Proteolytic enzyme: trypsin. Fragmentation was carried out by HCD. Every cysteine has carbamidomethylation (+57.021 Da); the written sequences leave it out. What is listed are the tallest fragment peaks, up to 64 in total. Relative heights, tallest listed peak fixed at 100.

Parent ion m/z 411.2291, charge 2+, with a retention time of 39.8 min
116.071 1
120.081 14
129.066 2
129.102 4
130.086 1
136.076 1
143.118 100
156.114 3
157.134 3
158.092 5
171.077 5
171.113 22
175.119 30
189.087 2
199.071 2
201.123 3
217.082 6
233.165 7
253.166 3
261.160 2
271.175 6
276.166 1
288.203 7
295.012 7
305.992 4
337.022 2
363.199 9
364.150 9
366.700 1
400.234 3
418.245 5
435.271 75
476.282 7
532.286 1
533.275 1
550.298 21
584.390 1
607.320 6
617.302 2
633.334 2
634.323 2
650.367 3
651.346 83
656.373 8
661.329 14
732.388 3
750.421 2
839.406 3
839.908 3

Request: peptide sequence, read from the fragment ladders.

The precursor appears at m/z 411.2291 with charge 2+; its neutral mass is 820.444 Da.

y ladder, read from the C-terminal end, beginning with water plus a proton (19.018):
y1 175.119: +156.101 = R
y2 288.203: +113.084 = L/I
y3 435.271: +147.068 = F
y4 550.298: +115.027 = a gap consistent with D
y5 651.346: +101.048 = T
y6 750.421: +99.075 = V
From the last y ion to the whole peptide (MH+): 71.03 = A

These steps get as far as AVT<115.027>FLR, leaving the gaps open. Read L as L or I.

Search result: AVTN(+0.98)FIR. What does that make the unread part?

Gap 115.027 -> N(+0.98) (115.027)
Whole peptide: calculated 820.444 Da, measured 820.444.

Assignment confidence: 0.99
Matched peaks: imm. F at 120.081, a(2) at 143.118, y(1)-NH3 at 158.092, b(2) at 171.113, y(1) at 175.119, int TN(+0.98)-CO at 189.087, int TN(+0.98)-H2O at 199.071, int VT at 201.123, int TN(+0.98) at 217.082, int FI-CO at 233.165, int FI at 261.160, y(2)-NH3 at 271.175, y(2) at 288.203, int TN(+0.98)F at 364.150, y(3)-NH3 at 418.245, y(3) at 435.271, y(4)-H2O at 532.286, y(4)-NH3 at 533.275, y(4) at 550.298, y(5)-H2O at 633.334, y(5)-NH3 at 634.323, y(5) at 651.346, y(6) at 750.421